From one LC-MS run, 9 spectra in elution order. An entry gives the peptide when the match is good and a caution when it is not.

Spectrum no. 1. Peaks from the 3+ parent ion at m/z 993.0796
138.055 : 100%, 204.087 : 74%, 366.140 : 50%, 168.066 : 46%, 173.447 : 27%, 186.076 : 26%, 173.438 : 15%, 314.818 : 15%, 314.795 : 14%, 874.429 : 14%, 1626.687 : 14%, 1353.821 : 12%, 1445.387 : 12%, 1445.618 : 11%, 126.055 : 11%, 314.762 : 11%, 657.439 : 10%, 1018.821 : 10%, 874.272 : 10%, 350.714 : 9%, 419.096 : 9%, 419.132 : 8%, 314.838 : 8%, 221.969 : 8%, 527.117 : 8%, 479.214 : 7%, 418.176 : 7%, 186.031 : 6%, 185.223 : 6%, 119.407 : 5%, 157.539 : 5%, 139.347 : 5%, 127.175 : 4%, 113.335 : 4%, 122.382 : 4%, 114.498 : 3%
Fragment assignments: -
Assignment: unassigned

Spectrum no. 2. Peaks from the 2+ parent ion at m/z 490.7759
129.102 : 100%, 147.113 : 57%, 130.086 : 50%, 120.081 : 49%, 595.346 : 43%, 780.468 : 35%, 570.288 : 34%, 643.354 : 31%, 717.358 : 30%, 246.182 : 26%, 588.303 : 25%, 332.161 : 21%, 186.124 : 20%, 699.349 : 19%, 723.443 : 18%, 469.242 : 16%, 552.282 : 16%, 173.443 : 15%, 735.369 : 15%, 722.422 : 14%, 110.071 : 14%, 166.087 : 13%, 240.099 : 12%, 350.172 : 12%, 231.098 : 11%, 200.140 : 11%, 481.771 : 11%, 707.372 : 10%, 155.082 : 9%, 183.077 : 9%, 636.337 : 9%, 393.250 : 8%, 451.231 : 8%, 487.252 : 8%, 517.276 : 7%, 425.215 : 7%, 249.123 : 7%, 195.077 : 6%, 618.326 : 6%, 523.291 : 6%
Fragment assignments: 147.113 is y1 +K, 246.182 is y2 +V, 393.250 is y3 +F, 200.140 is b2 +AK, 487.252 is b5 +TGE, 588.303 is b6 +T, 735.369 is b7 +F, 129.102 is y1-H2O, 130.086 is y1-NH3, 469.242 is b5-H2O, 570.288 is b6-H2O, 717.358 is b7-H2O, 707.372 is a7, 481.771 is parent-H2O^2+, 231.098 is int ET, 249.123 is int TF, 120.081 is immonium F
Assignment: AKTGETFVK (very likely, 90%)
Mods: none; Chemical formula: C44H73N11O14; Stretches of unproven order: A1-K2, T3-E5

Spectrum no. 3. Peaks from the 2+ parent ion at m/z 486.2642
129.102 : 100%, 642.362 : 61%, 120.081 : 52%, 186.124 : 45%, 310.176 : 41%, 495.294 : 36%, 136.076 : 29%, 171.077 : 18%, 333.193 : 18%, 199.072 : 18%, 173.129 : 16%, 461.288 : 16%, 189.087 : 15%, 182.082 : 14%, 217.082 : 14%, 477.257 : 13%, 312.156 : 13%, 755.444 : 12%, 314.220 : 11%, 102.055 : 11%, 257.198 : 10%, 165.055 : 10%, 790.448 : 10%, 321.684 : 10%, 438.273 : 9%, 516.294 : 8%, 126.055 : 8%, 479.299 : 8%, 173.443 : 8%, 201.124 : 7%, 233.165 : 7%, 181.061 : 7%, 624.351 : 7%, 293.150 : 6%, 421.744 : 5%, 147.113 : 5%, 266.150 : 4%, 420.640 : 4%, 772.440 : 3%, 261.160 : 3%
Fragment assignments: 182.082 is y1 +Y, 310.176 is y2 +K, 438.273 is y3 +K, 495.294 is y4 +G, 642.362 is y5 +F, 321.684 is y5^2+, 755.444 is y6 +L, 421.744 is y7^2+ +S, 217.082 is b2 +ES, 790.448 is b7, 293.150 is y2-NH3, 199.072 is b2-H2O, 312.156 is b3-H2O, 772.440 is b7-H2O, 102.055 is a1, 189.087 is a2, 477.257 is parent-H2O^2+, 173.129 is int SL-CO, 186.124 is int GK, 201.124 is int SL, 233.165 is int LF-CO, 257.198 is int KK, 261.160 is int LF, 314.220 is int GKK, 333.193 is int FGK, 461.288 is int FGKK, 120.081 is immonium F, 136.076 is immonium Y
Assignment: ESLFGKKY (near certain, 99%)
Mods: none; Chemical formula: C46H70N10O13; Stretches of unproven order: none

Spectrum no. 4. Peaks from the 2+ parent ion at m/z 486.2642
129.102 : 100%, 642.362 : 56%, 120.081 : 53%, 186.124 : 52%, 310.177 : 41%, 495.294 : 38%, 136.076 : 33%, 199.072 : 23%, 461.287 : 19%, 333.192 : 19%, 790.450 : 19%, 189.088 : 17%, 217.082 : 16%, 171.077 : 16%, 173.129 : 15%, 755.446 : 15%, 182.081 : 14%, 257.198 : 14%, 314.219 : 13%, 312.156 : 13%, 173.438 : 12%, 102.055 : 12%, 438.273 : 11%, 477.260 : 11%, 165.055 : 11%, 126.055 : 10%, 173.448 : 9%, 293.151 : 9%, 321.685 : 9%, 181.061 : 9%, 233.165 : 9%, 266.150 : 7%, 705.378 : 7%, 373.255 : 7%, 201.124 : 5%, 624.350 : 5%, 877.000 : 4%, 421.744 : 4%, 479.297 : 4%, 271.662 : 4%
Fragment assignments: 182.081 is y1 +Y, 310.177 is y2 +K, 438.273 is y3 +K, 495.294 is y4 +G, 642.362 is y5 +F, 321.685 is y5^2+, 755.446 is y6 +L, 421.744 is y7^2+ +S, 217.082 is b2 +ES, 790.450 is b7, 293.151 is y2-NH3, 199.072 is b2-H2O, 312.156 is b3-H2O, 102.055 is a1, 189.088 is a2, 477.260 is parent-H2O^2+, 173.129 is int SL-CO, 186.124 is int GK, 201.124 is int SL, 257.198 is int KK, 314.219 is int GKK, 333.192 is int FGK, 461.287 is int FGKK, 120.081 is immonium F, 136.076 is immonium Y
Assignment: ESLFGKKY (near certain, 99%)
Mods: none; Chemical formula: C46H70N10O13; Stretches of unproven order: none

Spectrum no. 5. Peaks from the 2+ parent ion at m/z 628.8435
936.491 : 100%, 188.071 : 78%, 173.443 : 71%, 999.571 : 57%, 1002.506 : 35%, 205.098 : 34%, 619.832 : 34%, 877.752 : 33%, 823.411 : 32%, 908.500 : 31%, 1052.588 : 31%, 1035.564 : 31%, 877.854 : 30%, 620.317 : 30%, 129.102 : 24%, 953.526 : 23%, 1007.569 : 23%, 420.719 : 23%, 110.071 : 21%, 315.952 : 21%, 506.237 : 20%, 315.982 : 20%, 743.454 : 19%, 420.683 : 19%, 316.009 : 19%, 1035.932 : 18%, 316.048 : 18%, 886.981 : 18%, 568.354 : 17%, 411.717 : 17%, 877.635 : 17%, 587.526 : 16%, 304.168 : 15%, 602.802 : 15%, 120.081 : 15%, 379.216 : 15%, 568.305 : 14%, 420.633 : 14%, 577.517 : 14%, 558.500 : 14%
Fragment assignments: 205.098 is y1 +W, 304.168 is y2 +V, 743.454 is y6, 999.571 is y8 +QQ, 420.719 is b7^2+, 953.526 is b8 +L, 1052.588 is b9 +V, 823.411 is b7-NH3, 411.717 is b7-H2O^2+, 936.491 is b8-NH3, 1035.564 is b9-NH3, 619.832 is parent-H2O^2+, 620.317 is parent-NH3^2+
Assignment: QEQQRLGLVW (very likely, 90%)
Mods: none; Chemical formula: C56H89N17O16; Stretches of unproven order: Q1-E2, R5-G7

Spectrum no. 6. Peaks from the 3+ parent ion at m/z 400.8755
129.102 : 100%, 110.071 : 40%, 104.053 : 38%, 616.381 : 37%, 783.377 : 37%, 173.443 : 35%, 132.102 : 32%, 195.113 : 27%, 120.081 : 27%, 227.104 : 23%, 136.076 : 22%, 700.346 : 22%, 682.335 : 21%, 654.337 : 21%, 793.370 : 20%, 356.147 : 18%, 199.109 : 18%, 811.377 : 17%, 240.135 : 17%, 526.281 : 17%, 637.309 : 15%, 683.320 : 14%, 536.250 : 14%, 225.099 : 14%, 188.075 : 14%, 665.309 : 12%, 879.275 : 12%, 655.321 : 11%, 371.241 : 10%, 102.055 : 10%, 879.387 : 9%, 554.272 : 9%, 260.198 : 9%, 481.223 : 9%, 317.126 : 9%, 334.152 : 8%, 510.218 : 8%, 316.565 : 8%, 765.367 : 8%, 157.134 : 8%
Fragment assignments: -
Assignment: none found

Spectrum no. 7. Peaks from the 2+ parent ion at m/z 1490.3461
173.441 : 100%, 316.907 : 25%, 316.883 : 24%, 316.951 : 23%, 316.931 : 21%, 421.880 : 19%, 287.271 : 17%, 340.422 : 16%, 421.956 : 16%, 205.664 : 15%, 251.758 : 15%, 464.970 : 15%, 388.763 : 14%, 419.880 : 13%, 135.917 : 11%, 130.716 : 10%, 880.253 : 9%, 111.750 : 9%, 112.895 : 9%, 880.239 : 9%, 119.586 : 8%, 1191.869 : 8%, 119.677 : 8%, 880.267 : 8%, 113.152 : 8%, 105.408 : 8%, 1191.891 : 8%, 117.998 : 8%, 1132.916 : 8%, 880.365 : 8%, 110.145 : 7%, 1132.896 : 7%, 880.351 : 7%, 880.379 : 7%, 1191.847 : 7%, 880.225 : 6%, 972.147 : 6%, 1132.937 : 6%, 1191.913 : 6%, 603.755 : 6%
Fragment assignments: -
Assignment: YFYKFMINLLKRFSSERKLLEVR-[Amidated] (toss-up, 50%); alternatively none of these (toss-up, 50%)

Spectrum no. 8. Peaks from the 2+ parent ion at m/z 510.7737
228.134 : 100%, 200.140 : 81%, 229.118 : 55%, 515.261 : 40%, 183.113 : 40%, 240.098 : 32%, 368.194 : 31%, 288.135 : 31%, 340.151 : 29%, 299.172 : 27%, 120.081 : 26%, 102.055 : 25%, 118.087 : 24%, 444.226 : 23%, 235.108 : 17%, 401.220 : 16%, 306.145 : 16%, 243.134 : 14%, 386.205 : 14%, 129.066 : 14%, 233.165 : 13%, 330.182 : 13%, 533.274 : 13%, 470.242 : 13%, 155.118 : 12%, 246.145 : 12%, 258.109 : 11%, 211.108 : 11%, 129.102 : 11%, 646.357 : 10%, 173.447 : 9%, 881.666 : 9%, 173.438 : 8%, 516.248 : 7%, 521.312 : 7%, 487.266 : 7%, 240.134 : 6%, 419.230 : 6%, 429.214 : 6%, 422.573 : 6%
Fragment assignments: 118.087 is y1 +V, 246.145 is y2 +Q, 228.134 is b2 +NL, 299.172 is b3 +A, 386.205 is b4 +S, 533.274 is b5 +F, 646.357 is b6 +I, 229.118 is y2-NH3, 211.108 is b2-NH3, 368.194 is b4-H2O, 515.261 is b5-H2O, 516.248 is b5-NH3, 200.140 is a2, 235.108 is int SF, 240.098 is int EQ-H2O, 243.134 is int IE, 258.109 is int EQ, 288.135 is int ASF-H2O, 306.145 is int ASF, 419.230 is int LASF, 102.055 is immonium E, 120.081 is immonium F
Assignment: NLASFIEQV (near certain, 98%)
Mods: none; Chemical formula: C46H73N11O15; Stretches of unproven order: N1-L2

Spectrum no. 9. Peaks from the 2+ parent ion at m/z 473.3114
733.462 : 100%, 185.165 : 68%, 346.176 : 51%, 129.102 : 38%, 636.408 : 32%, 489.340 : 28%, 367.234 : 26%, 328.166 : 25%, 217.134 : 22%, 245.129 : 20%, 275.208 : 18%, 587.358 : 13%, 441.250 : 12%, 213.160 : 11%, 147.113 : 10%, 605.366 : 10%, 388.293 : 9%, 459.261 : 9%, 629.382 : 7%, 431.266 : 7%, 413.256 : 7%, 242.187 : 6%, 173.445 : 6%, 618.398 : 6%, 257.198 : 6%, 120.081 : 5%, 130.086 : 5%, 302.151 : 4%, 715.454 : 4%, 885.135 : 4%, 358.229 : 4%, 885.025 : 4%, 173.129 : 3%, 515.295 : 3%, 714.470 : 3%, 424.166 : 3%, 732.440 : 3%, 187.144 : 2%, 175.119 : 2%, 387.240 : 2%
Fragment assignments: 147.113 is y1 +K, 275.208 is y2 +K, 388.293 is y3 +I, 489.340 is y4 +T, 636.408 is y5 +F, 733.462 is y6 +P, 367.234 is y6^2+, 213.160 is b2 +VI, 129.102 is y1-H2O, 130.086 is y1-NH3, 257.198 is y2-H2O, 618.398 is y5-H2O, 715.454 is y6-H2O, 358.229 is y6-H2O^2+, 185.165 is a2, 217.134 is int PF-CO, 242.187 is int IK, 245.129 is int PF, 328.166 is int PFT-H2O, 346.176 is int PFT, 459.261 is int IPFT, 587.358 is int PFTIK, 120.081 is immonium F
Assignment: VIPFTIKK (near certain, 98%)
Mods: none; Chemical formula: C47H80N10O10; Stretches of unproven order: V1-I2

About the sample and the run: The biological material was derived from Homo sapiens. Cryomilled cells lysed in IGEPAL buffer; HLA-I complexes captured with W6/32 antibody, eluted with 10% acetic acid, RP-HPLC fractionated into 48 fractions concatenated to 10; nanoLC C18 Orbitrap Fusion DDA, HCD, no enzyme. Note that the peptides were measured with no protease digestion. The instrument was Orbitrap Fusion.